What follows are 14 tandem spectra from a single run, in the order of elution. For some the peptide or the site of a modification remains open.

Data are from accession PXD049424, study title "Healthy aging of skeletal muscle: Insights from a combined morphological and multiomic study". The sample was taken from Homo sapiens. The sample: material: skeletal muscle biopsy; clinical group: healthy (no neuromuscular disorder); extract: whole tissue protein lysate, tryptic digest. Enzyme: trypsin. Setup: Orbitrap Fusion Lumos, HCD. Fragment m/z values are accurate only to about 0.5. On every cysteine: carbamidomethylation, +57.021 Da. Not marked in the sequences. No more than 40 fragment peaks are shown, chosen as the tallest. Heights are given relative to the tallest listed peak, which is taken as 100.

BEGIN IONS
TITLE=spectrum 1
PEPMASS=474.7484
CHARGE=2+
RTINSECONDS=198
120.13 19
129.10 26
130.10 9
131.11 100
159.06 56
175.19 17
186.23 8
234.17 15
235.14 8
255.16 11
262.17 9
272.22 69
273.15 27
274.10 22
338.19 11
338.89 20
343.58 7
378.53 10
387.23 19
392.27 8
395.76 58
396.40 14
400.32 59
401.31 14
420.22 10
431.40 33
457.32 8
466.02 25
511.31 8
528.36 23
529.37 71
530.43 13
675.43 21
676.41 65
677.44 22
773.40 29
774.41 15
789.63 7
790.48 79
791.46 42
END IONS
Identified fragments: 131.11 a(2) | 790.48 y(6) | 529.37 y(4) | 272.22 y(2) | 676.41 y(5) | 400.32 y(3) | 395.76 y(6)^2+ | 159.06 b(2) | 791.46 y(6) isotope | 431.40 y(7)^2+ | 773.40 y(6)-NH3 | 273.15 b(3) | 466.02 parent-H2O^2+ | 338.89 y(5)^2+ | 120.13 immonium F | 175.19 y(1) | 401.31 y(3) isotope | 530.43 y(4) isotope | 255.16 b(3)-H2O or y(2)-NH3 | 420.22 b(4) | 392.27 a(4) | 511.31 y(4)-H2O
Hits:
* SANFQ(+0.98)KPR: strong
* SAN(+0.98)FQKPR: very weak
The site of the modification is ambiguous.
PTMs: deamidation on Q5 | Explained intensity: 77% | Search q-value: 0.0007 | Precursor neutral mass: 947.482 Da | Order not shown by the fragments: none

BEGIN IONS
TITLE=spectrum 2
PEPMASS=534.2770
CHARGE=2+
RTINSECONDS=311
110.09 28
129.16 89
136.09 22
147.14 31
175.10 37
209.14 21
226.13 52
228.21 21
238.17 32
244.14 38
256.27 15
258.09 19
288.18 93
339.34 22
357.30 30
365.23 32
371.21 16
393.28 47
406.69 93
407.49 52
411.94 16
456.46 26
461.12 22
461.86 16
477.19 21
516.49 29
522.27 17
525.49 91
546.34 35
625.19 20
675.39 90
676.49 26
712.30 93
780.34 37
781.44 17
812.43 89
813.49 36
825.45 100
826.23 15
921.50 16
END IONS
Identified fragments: -
Hits: unknown
Precursor neutral mass: 1066.539 Da

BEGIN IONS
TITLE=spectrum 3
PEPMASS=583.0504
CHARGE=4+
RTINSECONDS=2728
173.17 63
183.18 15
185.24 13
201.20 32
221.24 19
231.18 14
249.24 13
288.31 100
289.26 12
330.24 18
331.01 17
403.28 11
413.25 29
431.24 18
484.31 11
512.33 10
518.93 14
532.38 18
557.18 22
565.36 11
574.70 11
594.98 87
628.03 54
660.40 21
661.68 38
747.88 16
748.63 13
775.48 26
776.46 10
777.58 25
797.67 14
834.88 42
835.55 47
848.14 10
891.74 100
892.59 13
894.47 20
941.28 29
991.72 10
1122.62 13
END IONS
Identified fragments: 288.31 y(2) | 891.74 y(15)^2+ | 594.98 y(15)^3+ | 173.17 a(2) | 834.88 y(14)^2+ | 661.68 y(17)^3+ | 201.20 b(2) | 941.28 y(16)^2+ | 775.48 y(6) | 777.58 y(13)^2+ | 557.18 y(14)^3+ | 660.40 y(5) | 431.24 b(4)-H2O | 532.38 y(4) | 330.24 b(3)-H2O | 183.18 b(2)-H2O | 518.93 y(13)^3+ | 403.28 y(3) | 991.72 y(17)^2+
Hits:
* EAFTVIDQNRD(-18.01)GIIDKEDLR: moderate
* EAFTVIDQNRDGIID(-18.01)KEDLR: very weak
* EAFTVID(-18.01)QNRDGIIDKEDLR: very weak
The site of the modification is ambiguous.
Precursor neutral mass: 2328.172 Da

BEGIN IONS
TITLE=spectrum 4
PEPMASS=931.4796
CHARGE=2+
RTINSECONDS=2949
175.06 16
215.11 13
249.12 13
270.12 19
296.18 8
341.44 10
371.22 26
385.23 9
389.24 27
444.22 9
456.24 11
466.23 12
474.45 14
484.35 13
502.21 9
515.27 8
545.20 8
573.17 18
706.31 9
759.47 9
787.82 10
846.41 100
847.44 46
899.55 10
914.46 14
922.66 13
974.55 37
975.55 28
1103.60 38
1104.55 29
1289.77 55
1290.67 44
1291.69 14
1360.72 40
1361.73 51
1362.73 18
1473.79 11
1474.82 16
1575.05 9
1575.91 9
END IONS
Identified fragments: 846.41 y(8) | 1289.77 y(11) | 847.44 y(8) isotope | 1290.67 y(11) isotope | 1360.72 y(12) | 1103.60 y(10) | 974.55 y(9) | 1104.55 y(10) isotope | 975.55 y(9) isotope | 389.24 b(4) | 371.22 b(4)-H2O | 270.12 b(3)-H2O | 175.06 y(1) | 474.45 a(5) | 922.66 parent-H2O^2+ | 484.35 b(5)-H2O | 456.24 y(5)-NH3 | 1473.79 y(13) | 787.82 y(14)^2+ | 502.21 b(5) | 759.47 b(7)
Hits:
* STVTLAWEKPLYD(-18.01)GGSR: weak
* STVTLAWEKPLYDGGS(-18.01)R: very weak
The site of the modification is ambiguous.
Precursor neutral mass: 1860.945 Da

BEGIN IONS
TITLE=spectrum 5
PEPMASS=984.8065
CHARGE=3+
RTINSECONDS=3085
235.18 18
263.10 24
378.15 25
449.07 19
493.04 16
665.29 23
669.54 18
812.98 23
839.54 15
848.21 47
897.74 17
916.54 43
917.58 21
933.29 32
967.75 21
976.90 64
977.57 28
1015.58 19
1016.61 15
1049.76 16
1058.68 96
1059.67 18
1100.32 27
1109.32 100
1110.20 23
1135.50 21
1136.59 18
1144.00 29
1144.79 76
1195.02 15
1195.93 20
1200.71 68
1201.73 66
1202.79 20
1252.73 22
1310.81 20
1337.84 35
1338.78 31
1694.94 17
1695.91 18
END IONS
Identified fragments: 1109.32 y(22)^2+ | 1058.68 y(21)^2+ | 1144.79 y(23)^2+ | 1200.71 y(12) | 976.90 y(20)^2+ | 848.21 y(17)^2+ | 916.54 y(9) | 1337.84 y(13) | 933.29 y(19)^2+ | 1338.78 y(13) isotope | 1100.32 y(22)-H2O^2+ | 665.29 b(6) | 812.98 y(16)^2+ | 1252.73 y(25)^2+ | 917.58 y(9) isotope | 449.07 b(4) | 1015.58 y(10) | 669.54 y(13)^2+ | 1049.76 y(21)-H2O^2+ | 1016.61 y(10) isotope | 1195.02 y(24)^2+ | 839.54 y(17)-H2O^2+
Hits:
* ADFDDTATYSAVATN(+0.98)AHGQVSTNAAVVVR: moderate
* ADFDDTATYSAVATNAHGQ(+0.98)VSTNAAVVVR: very weak
The site of the modification is ambiguous.
Precursor neutral mass: 2951.398 Da

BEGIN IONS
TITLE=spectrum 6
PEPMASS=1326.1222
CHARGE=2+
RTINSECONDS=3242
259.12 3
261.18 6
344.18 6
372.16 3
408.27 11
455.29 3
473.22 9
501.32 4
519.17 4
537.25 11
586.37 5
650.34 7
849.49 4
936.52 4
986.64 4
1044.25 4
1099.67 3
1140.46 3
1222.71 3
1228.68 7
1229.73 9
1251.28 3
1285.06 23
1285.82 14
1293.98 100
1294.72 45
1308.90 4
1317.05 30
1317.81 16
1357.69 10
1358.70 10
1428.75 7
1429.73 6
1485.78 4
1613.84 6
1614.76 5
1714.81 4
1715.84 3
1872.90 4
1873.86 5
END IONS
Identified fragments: 408.27 y(3) | 537.25 y(4) | 1358.70 b(11) isotope | 1357.69 b(11) | 473.22 a(4) | 1228.68 b(10) | 1428.75 b(12) | 650.34 y(5) | 1429.73 b(12) isotope | 261.18 y(2) | 344.18 a(3) | 1613.84 b(15) | 1614.76 b(15) isotope | 1873.86 b(18) isotope | 586.37 a(5) | 501.32 b(4) | 1872.90 b(18) | 1714.81 b(16) | 1485.78 b(13) | 936.52 y(8) | 849.49 y(7) | 986.64 b(8) | 1222.71 y(12) | 372.16 b(3) | 1715.84 b(16) isotope | 1099.67 b(9)
Hits:
* ELEEISERLEEAGGATSAQIEM(+15.99)NK picked at isotope +1: weak
* ELEEISERLEEAGGATSAQ(+0.98)IEM(+15.99)NK: very weak
Precursor neutral mass: 2650.230 Da (M+1 peak)

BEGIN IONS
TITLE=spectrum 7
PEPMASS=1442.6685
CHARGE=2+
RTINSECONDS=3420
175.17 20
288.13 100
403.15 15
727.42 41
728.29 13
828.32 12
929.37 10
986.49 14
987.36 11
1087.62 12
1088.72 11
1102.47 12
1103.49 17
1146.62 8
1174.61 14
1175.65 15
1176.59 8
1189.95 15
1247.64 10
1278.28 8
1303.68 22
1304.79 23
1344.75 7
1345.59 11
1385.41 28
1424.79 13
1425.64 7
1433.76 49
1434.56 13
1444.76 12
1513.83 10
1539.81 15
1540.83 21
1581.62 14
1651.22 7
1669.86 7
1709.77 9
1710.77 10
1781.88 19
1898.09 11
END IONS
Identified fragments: 288.13 y(2) | 727.42 y(6) | 1303.68 y(12) | 175.17 y(1) | 1781.88 y(16) | 403.15 y(3) | 1175.65 b(21)-H2O^2+ | 1539.81 y(14) | 1189.95 y(21)^2+ | 986.49 y(9) | 1174.61 y(11) | 728.29 y(6) isotope | 1087.62 y(10) | 828.32 y(7) | 1102.47 b(9) | 987.36 b(8) | 1088.72 y(10) isotope | 929.37 y(8) | 1710.77 b(14) isotope | 1709.77 b(14) | 1344.75 b(11)
Hits:
* DKFDSCSFDLEVHESTGTTPNIDIR picked at isotope +1: very strong
PTMs: only the fixed ones | Explained intensity: 59% | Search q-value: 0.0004 | Precursor neutral mass: 2883.322 Da (M+1 peak) | Order not shown by the fragments: D1-D4, S5-F8, L10-E11, V12-H13, P20-I22

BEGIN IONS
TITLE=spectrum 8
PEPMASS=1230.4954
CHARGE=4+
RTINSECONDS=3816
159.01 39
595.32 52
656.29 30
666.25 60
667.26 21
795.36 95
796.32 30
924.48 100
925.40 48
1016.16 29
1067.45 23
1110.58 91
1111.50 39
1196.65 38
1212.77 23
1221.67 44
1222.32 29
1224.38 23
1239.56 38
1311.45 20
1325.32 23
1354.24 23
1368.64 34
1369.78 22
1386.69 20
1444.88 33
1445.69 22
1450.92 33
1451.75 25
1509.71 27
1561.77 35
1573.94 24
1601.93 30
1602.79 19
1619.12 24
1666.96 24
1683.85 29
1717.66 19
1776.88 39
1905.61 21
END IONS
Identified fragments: 924.48 y(7) | 795.36 y(6) | 1110.58 y(8) | 666.25 y(5) | 595.32 y(4) | 925.40 y(7) isotope | 159.01 immonium W | 1111.50 y(8) isotope | 1239.56 y(9) | 1196.65 b(9) | 1368.64 y(10) | 1450.92 b(22)^2+ | 1444.88 y(22)^2+ | 796.32 y(6) isotope | 1601.93 y(25)^2+ | 656.29 b(10)^2+ | 1683.85 y(13) | 1016.16 b(16)^2+ | 1067.45 b(8) | 1354.24 y(21)-H2O^2+ | 1369.78 y(10) isotope | 667.26 y(5) isotope
Hits:
* KEVHEEWEEDFEEGQEYYEREEGYDEGEEEWEEAYQER picked at isotope +1: very weak
* KEVHEEWEEDFEEGQ(+0.98)EYYEREEGYDEGEEEWEEAYQER: very weak
* KEVHEEWEEDFEEGQEYYER(+0.98)EEGYDEGEEEWEEAYQER: very weak
Precursor neutral mass: 4917.952 Da (M+1 peak)

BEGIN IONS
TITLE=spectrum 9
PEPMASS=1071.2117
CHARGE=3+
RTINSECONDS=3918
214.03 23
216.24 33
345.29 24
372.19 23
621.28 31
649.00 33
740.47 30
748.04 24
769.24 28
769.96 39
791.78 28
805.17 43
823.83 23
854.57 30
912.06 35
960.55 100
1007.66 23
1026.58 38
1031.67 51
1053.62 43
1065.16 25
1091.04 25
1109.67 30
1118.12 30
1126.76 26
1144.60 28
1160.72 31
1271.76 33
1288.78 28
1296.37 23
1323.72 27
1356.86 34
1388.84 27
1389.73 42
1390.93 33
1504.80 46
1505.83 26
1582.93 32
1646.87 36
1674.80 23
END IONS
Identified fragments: 960.55 y(8) | 1031.67 y(9) | 1504.80 y(13) | 805.17 b(15)^2+ | 1389.73 y(12) | 1026.58 b(19)^2+ | 912.06 b(17)^2+ | 1356.86 y(24)^2+ | 649.00 b(12)^2+ | 1390.93 y(12) isotope | 1160.72 y(10) | 621.28 y(5) | 854.57 b(16)^2+ | 769.24 b(14)^2+ | 1288.78 y(11) | 1505.83 y(13) isotope | 1126.76 b(21)^2+ | 1065.16 parent-H2O^3+ | 1091.04 b(20)^2+ | 214.03 b(2) | 372.19 b(4) | 1674.80 y(15) | 1296.37 b(24)^2+
Hits:
* (+27.99)-QGASKPSRPTEEIQAVDTQEAPEIFLDVK: very weak
Precursor neutral mass: 3210.613 Da

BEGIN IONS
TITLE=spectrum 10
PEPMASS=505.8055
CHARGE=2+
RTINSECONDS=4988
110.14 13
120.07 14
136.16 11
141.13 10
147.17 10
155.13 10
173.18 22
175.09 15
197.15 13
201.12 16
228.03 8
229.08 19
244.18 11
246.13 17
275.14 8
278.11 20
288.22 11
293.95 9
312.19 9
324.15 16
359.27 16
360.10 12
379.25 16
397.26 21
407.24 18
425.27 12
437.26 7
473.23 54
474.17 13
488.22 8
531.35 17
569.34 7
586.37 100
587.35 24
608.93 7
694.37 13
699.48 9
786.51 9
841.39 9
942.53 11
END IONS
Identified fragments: 586.37 y(5) | 473.23 y(4) | 587.35 y(5) isotope | 397.26 a(4) | 229.08 y(2)-NH3 | 407.24 b(4)-H2O | 246.13 y(2) | 359.27 y(3) | 175.09 y(1) | 197.15 a(2) | 474.17 y(4) isotope | 425.27 b(4) | 786.51 y(7) | 699.48 y(6) | 312.19 b(3) | 228.03 y(2)-H2O | 569.34 y(5)-NH3
Hits:
* E(-18.01)ISILNIAR: moderate
* EIS(-18.01)ILNIAR: very weak
The site of the modification is ambiguous.
Precursor neutral mass: 1009.596 Da

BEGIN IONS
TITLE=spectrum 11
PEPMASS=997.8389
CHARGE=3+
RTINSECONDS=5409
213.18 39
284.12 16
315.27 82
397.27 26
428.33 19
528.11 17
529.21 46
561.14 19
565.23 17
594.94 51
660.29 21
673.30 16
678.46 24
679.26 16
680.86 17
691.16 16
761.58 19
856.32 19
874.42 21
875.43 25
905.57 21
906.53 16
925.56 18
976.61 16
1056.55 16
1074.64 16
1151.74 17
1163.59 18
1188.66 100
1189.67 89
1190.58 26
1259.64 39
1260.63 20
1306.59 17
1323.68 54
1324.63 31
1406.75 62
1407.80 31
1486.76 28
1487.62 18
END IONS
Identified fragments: 1188.66 y(11) | 1189.67 y(11) isotope | 315.27 y(3) | 1406.75 y(13) | 1323.68 b(13) | 594.94 y(11)^2+ | 529.21 y(5) | 1259.64 y(12) | 213.18 b(2) | 1324.63 b(13) isotope | 1407.80 y(13) isotope | 1486.76 b(14) | 397.27 b(4) | 678.46 b(7)-NH3 | 905.57 y(8) | 1260.63 y(12) isotope | 428.33 y(4) | 925.56 b(9) | 1487.62 b(14) isotope | 1151.74 b(11) | 1306.59 b(13)-NH3 | 1074.64 y(10)-NH3 | 976.61 y(9)
Hits:
* LVIANALTED(-18.01)EGDYVFAPDAYNVTLPAK: very weak
* LVIANALTEDEGD(-18.01)YVFAPDAYNVTLPAK: very weak
* LVIANALTEDE(-18.01)GDYVFAPDAYNVTLPAK: very weak
* LVIANALT(-18.01)EDEGDYVFAPDAYNVTLPAK: very weak
The site of the modification is ambiguous.
Precursor neutral mass: 2990.495 Da

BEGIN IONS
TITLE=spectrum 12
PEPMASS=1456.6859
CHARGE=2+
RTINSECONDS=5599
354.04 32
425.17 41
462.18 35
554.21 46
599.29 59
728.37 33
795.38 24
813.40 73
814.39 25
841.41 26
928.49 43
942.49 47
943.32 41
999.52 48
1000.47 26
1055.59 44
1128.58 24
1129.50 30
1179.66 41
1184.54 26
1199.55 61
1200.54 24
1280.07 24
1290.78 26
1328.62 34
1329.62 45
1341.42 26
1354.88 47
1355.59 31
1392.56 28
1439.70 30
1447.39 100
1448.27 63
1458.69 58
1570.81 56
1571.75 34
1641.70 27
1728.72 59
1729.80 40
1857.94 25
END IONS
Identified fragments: 1447.39 parent-H2O^2+ | 813.40 b(7)-NH3 | 1199.55 y(11) | 599.29 y(5) | 1570.81 y(14) | 999.52 y(9) | 942.49 b(8)-NH3 | 1055.59 b(9)-NH3 | 928.49 y(8) | 462.18 y(4) | 1571.75 y(14) isotope | 1328.62 y(12) | 728.37 y(6) | 1392.56 y(25)^2+ | 1641.70 y(15) | 1000.47 y(9) isotope | 841.41 y(7) | 1290.78 b(23)^2+ | 814.39 b(7)-NH3 isotope | 1128.58 y(10)
Hits:
* QVEQ(+0.98)EKSELQAALEEAEASLEHEEGK: moderate
* Q(+0.98)VEQEKSELQAALEEAEASLEHEEGK: very weak
* QVEQEKSELQ(+0.98)AALEEAEASLEHEEGK: very weak
The site of the modification is ambiguous.
Precursor neutral mass: 2911.357 Da

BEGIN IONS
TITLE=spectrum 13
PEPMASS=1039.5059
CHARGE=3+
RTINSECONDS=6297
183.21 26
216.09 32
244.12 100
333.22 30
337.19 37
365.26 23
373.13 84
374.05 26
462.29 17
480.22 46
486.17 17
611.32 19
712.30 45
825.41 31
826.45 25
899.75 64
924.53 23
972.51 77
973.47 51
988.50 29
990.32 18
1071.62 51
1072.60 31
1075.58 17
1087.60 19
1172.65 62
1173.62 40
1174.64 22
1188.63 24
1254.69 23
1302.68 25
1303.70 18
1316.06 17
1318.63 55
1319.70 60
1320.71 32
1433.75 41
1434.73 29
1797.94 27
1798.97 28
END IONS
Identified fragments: 244.12 b(2) | 373.13 b(3) | 972.51 y(8) | 899.75 y(16)^2+ | 1172.65 y(10) | 1319.70 y(11) | 1318.63 b(11) or b(23)^2+ | 973.47 y(8) isotope | 1071.62 y(9) | 480.22 y(4) | 712.30 y(6) | 1433.75 y(12) | 1173.62 y(10) isotope | 1320.71 y(11) isotope | 216.09 a(2) | 825.41 y(7) | 333.22 y(3) | 1434.73 y(12) isotope | 1798.97 y(16) isotope | 1797.94 y(16) | 374.05 b(3) isotope | 1302.68 y(11)-NH3 | 611.32 y(5) | 990.32 b(8) | 1303.70 y(11)-NH3 isotope | 486.17 b(4) | 1316.06 y(23)^2+ | 462.29 y(4)-H2O
Hits:
* NEEIDEM(+15.99)IKEAPGPINFTVFLTMFGEK picked at isotope +1: moderate
* NEEIDEM(+15.99)IKEAPGPIN(+0.98)FTVFLTMFGEK: very weak
Deamidation and a 13C precursor both add about 1 Da.
Precursor neutral mass: 3115.496 Da (M+1 peak)

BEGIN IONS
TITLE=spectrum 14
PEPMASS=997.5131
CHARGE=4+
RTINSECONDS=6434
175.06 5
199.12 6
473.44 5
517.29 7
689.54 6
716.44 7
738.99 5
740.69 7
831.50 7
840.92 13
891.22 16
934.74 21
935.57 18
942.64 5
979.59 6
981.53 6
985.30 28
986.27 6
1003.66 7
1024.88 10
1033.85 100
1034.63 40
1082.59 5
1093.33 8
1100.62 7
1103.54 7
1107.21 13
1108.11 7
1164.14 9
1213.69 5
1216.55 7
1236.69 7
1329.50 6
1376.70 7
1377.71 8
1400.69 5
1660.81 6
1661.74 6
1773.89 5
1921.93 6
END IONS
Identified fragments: 1033.85 y(18)^2+ | 985.30 y(17)^2+ | 934.74 y(16)^2+ | 891.22 y(15)^2+ | 840.92 y(14)^2+ | 1107.21 y(19)^2+ | 1024.88 y(18)-H2O^2+ or y(18)-NH3^2+ | 1376.70 y(24)-H2O^2+ | 716.44 y(6) | 740.69 y(12)^2+ | 1921.93 b(16) | 1329.50 y(23)^2+ | 689.54 y(18)^3+ | 175.06 y(1)
Hits:
* LFDQ(-17.03)FFGEHLLESDLFPTSTSLSPFYLRPPSFLR: very weak
Precursor neutral mass: 3986.023 Da